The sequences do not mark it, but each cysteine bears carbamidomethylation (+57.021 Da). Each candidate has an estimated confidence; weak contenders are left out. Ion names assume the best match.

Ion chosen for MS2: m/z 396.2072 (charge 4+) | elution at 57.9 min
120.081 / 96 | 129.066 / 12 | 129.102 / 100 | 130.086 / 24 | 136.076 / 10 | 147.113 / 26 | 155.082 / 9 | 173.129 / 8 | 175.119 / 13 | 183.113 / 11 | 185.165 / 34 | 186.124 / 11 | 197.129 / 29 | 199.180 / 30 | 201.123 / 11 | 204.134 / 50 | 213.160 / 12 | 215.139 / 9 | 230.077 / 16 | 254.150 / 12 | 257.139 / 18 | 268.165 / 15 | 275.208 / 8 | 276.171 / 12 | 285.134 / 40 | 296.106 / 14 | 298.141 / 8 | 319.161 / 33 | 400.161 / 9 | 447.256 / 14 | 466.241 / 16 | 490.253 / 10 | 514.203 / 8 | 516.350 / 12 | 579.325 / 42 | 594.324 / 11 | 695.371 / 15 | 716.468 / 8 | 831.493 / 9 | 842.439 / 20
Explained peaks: y1 +K at 147.113; y2 +G at 204.134; y3 +D at 319.161; y4 +K at 447.256; y5 +F at 594.324; y6 +T at 695.371; y7 +F at 842.439; y8²⁺ +H at 490.253; y1-H2O at 129.102; y1-NH3 at 130.086; y2-H2O at 186.124; a2 at 199.180; DFH internal at 400.161; NDFH internal at 514.203; immonium F at 120.081
Peptide call: IINDFHFTFKDGK
Estimated probability: 99%
Modifications: none
Elemental formula: C75H108N18O20
Monoisotopic mass: 1580.7987 Da
Intensity explained: 54%
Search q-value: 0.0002
Protein match: Aminopeptidase (TDE_2337, Q73K83)
Residues: 275-287
Protein's organism: Treponema denticola
Measured neutral mass: 1580.800 Da

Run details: Species: Treponema denticola ATCC 35405. The proteins had been digested by trypsin. Instrument of acquisition: Q Exactive.